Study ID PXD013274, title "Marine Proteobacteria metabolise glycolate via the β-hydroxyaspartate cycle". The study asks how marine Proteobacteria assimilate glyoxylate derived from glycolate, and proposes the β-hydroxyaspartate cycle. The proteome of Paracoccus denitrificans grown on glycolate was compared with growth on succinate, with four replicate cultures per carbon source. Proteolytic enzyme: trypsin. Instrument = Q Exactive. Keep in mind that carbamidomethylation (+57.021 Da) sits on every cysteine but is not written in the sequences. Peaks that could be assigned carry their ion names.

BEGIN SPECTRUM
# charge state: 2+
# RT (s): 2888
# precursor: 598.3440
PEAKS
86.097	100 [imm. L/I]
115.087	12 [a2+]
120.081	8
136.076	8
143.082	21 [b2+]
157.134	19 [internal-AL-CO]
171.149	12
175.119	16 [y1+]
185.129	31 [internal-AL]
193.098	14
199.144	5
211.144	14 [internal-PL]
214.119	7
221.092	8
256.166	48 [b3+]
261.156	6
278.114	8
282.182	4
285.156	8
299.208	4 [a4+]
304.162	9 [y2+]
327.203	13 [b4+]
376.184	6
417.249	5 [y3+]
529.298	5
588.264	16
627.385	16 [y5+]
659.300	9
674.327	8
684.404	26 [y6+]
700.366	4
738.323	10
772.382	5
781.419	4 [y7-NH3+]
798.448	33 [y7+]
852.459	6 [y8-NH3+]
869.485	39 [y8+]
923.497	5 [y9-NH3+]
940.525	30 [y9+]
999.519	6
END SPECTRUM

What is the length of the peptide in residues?
Its length is 12 residues.

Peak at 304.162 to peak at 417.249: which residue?
Observed 113.087, residue mass 113.084, matched to leucine or isoleucine (L/I).

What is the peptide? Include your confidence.
AALAANGPLIER
Assignment confidence: secure, 99%
Could also be: none found

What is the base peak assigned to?
The peak at m/z 86.097 belongs to imm. L/I, i.e. the immonium ion of leucine or isoleucine.

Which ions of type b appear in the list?
b2, b3 and b4.

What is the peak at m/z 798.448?
m/z 798.448 is identified as y7+, representing the last 7 residues (NGPLIER), charge 1+.